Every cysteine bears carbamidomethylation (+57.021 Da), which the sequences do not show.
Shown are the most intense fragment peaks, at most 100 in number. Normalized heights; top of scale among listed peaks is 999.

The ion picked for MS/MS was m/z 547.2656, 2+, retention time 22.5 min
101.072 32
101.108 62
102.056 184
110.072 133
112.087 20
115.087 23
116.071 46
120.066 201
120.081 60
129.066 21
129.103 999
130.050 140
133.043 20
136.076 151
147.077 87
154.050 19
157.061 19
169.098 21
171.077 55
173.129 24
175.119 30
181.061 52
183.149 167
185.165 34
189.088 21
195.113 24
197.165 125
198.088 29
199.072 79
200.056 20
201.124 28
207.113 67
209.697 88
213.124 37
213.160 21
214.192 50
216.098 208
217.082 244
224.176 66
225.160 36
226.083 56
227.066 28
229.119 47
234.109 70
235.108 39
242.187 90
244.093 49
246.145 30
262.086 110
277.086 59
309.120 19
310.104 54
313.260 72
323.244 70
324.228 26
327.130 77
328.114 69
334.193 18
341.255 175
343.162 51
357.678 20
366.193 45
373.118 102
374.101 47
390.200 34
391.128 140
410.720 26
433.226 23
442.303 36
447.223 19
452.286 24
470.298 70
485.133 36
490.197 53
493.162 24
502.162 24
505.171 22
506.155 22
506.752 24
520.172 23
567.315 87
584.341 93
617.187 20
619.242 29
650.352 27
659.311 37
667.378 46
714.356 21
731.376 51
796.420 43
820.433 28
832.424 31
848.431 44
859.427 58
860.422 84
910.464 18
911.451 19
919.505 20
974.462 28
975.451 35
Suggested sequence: KIVENM[Oxidation]ENT
Est. probability: 0.99
Other contenders: nothing close
Mods: oxidation on M6
Monoisotopic mass: 1092.5121 Da
Matched intensity: 40%
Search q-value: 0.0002
Residues whose order the peaks leave open: K1-I2
Fragment assignments:
- 101.11: a1
- 102.06: y1-H2O
- 120.07: y1
- 214.19: a2
- 216.10: y2-H2O
- 217.08: y2-NH3
- 224.18: b2-H2O
- 225.16: b2-NH3
- 234.11: y2
- 242.19: b2
- 313.26: a3
- 323.24: b3-H2O
- 324.23: b3-NH3
- 341.26: b3
- 343.16: internal VEN
- 357.68: b6-NH3²⁺
- 366.19: b6²⁺
- 373.12: internal ENM[Oxidation]-H2O
- 391.13: internal ENM[Oxidation]
- 442.30: a4
- 452.29: b4-H2O
- 470.30: b4
- 490.20: internal VENM[Oxidation]
- 493.16: y4-NH3
- 505.17: internal NM[Oxidation]EN
- 520.17: internal ENM[Oxidation]E
- 567.32: b5-NH3
- 584.34: b5
- 667.38: b6-CH4SO
- 714.36: b6-NH3
- 731.38: b6
- 796.42: b7-CH4SO
- 832.42: a7
- 860.42: b7
- 910.46: b8-CH4SO
- 974.46: b8

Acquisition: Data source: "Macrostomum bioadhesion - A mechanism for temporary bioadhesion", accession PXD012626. Origin (species): Macrostomum lignano. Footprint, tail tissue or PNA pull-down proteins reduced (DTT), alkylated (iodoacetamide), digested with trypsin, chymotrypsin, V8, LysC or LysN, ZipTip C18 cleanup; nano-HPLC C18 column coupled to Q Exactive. Proteolysis was carried out with Lys-N. The instrument was Q Exactive, and the fragmentation method was HCD.